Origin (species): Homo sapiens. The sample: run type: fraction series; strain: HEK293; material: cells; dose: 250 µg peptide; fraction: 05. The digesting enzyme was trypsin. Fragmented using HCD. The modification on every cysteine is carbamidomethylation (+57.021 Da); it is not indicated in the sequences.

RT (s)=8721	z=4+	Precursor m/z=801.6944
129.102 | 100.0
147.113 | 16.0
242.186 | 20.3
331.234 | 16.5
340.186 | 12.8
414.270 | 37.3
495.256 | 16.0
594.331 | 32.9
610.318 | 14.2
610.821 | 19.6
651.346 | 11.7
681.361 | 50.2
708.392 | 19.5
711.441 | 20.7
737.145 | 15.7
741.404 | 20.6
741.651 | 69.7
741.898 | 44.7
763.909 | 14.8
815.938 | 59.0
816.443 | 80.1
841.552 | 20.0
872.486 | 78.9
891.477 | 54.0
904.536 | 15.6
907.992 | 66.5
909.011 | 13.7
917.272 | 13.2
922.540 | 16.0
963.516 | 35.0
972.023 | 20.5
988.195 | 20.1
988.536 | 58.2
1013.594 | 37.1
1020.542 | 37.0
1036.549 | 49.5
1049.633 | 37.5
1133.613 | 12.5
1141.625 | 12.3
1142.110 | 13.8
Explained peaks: 129.10 = y1-18 | 147.11 = y1 | 242.19 = b2 | 331.23 = y3 | 340.19 = int(PLE) | 495.26 = int(PPSNV) | 708.39 = y14^2 | 741.40 = y29^4 | 741.65 = y29^4+i | 741.90 = y29^4+2i | 763.91 = y15-17^2 | 815.94 = y16^2 | 816.44 = y16^2+i | 841.55 = y8 | 872.49 = y17^2 | 904.54 = b9-18 | 907.99 = y18^2 | 922.54 = b9 | 963.52 = b18^2 | 972.02 = y19^2 | 988.20 = y29^3 | 988.54 = y29^3+i | 1013.59 = y10 | 1036.55 = y20^2 | 1133.61 = y11-17 | 1141.63 = y22^2
Call: LKPPSNVVSPLEQALSQHGAHGN(deam)NLIAVLAK (85%); else LKPPSNVVSPLEQALSQHGAHGNN(deam)LIAVLAK (5%)
Error: +0.7 ppm
Protein match: Nucleoporin NUP188 (NUP188, Q5SRE5)